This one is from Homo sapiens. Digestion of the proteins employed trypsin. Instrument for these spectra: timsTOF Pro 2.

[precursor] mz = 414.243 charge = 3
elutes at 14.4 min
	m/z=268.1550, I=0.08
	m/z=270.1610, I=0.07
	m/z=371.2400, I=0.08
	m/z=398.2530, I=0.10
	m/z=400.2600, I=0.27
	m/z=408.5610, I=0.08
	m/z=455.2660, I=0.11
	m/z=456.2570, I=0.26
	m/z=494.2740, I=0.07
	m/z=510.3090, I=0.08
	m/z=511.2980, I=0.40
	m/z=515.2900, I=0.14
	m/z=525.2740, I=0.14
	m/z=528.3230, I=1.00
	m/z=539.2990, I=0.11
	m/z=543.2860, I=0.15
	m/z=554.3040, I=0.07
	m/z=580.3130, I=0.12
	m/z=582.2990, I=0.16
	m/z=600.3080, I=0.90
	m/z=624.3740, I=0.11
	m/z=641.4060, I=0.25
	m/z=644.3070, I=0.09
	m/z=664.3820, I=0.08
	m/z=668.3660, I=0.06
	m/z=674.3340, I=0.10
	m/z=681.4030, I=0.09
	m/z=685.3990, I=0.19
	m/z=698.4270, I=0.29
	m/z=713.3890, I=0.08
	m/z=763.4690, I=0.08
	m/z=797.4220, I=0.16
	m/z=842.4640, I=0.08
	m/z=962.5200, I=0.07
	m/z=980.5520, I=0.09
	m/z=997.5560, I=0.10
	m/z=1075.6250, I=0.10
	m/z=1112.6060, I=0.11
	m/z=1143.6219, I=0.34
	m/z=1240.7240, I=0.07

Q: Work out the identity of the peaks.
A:
- y4, 528.3230
- y5, 641.4060
- y6, 698.4270
- b4, 456.2570
- b5, 543.2860
- b6, 600.3080
- b7, 713.3890
- b9, 997.5560
- y4-H2O, 510.3090
- y4-NH3, 511.2980
- y5-NH3, 624.3740
- y6-NH3, 681.4030
- b5-H2O, 525.2740
- b6-H2O, 582.2990
- a3, 371.2400
- a5, 515.2900
- a7, 685.3990
- prec-NH3+++, 408.5610

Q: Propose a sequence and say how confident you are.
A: RLEGSGLQRPK
Reliability: 99%

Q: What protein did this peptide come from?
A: Protein-glutamine gamma-glutamyltransferase K (TGM1, P22735), residues 727 to 737.

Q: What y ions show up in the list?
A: y4, y5 and y6.

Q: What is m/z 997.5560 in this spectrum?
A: The ion at m/z 997.5560 is b9, corresponding to the first 9 residues (RLEGSGLQR), charge 1+.